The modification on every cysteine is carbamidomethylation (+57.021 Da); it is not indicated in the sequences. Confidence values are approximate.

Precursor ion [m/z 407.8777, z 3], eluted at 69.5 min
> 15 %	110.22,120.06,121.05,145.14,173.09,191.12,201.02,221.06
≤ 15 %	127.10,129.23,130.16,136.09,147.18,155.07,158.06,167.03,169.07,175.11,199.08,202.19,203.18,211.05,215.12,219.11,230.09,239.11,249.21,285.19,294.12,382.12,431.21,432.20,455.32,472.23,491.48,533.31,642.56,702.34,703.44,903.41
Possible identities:
1. ATFAEAVTHFK (99%)
Mods: none
Error: -6.3 ppm
Explained intensity: 49%
Protein match: Regulator of microtubule dynamics protein 1 (AB1Y20_009021, A0AB34K4I3)
Position in protein: 342-352
Observed mass: 1220.611 Da
Residues whose order the peaks leave open: A1-T2, F3-E5, A6-T8
Identified fragments: y1 (147.18) | y2 (294.12) | y3 (431.21) | y6 (702.34) | b2 (173.09) | y1-H2O (129.23) | y1-NH3 (130.16) | b2-H2O (155.07) | a2 (145.14) | imm. H (110.22) | imm. F (120.06)

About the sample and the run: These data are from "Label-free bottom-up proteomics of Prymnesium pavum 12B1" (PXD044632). Organism(s): Prymnesium parvum. Recorded for this sample: strain: 12B1; material: lyophilized cell pellet; extract: tryptic peptides (urea/SDS lysate). Protease used: trypsin. These are HCD spectra acquired on Orbitrap Fusion. Fragment tolerance: 0.5 m/z.